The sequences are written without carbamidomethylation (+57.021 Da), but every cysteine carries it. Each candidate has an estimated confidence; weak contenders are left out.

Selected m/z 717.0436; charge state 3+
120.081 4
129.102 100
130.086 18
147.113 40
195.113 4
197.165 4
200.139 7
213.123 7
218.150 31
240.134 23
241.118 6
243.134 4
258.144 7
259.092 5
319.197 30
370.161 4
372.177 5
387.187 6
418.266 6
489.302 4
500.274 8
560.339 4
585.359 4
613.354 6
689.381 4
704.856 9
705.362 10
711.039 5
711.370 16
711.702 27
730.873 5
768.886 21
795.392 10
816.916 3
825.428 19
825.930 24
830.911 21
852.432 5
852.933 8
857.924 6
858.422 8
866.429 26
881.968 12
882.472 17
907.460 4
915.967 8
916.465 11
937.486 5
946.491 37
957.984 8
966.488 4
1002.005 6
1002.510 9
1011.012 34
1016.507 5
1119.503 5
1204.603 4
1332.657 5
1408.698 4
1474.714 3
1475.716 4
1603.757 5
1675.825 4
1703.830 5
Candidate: KEELLQTFAREDEAAVTAK, firm, 99%
Formula: C93H153N25O33
Calculated mass: 2148.1063 Da
Mass error: +1.3 ppm
Explained intensity: 90%
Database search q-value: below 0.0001
Protein: Ribosomal protein L19 (LOC113496638, A0A7E5VTX2)
Protein positions: 181-199
Species: Trichoplusia ni
Measured neutral mass: 2148.109 Da
Residues the ladder does not order: T7-D12
Marked peaks: 147.113 (y1), 218.150 (y2), 319.197 (y3), 418.266 (y4), 489.302 (y5), 560.339 (y6), 689.381 (y7), 1408.698 (y13), 704.856 (y13^2), 768.886 (y14^2), 825.428 (y15^2), 881.968 (y16^2), 946.491 (y17^2), 1011.012 (y18^2), 258.144 (b2), 387.187 (b3), 500.274 (b4), 613.354 (b5), 730.873 (b12^2), 795.392 (b13^2), 830.911 (b14^2), 866.429 (b15^2), 915.967 (b16^2), 966.488 (b17^2), 1002.005 (b18^2), 129.102 (y1-H2O), 130.086 (y1-NH3), 200.139 (y2-H2O), 816.916 (y15-NH3^2), 937.486 (y17-H2O^2), 240.134 (b2-H2O), 241.118 (b2-NH3), 370.161 (b3-NH3), 857.924 (b15-NH3^2), 585.359 (a5), 711.039 (p-H2O^3), 711.370 (p-NH3^3), 243.134 (internal EL), 259.092 (internal EE), 372.177 (internal EEL), 120.081 (imm F), 705.362 (y13^2+i), 711.702 (p-NH3^3+i), 825.930 (y15^2+i), 858.422 (b15-NH3^2+i), 882.472 (y16^2+i), 916.465 (b16^2+i), 1002.510 (b18^2+i)

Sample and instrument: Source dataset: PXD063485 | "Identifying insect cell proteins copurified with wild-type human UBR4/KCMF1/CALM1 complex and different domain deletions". The sample is from Trichoplusia ni. Conditions of this sample: strain: High Five cells; material: purified recombinant human UBR4/KCMF1/CALM1 complex with copurified insect proteins; extract: HisTrap affinity and size-exclusion purification. The enzyme used for digestion was trypsin. For these measurements the instrument was Orbitrap Exploris 480 and fragmentation was done by HCD.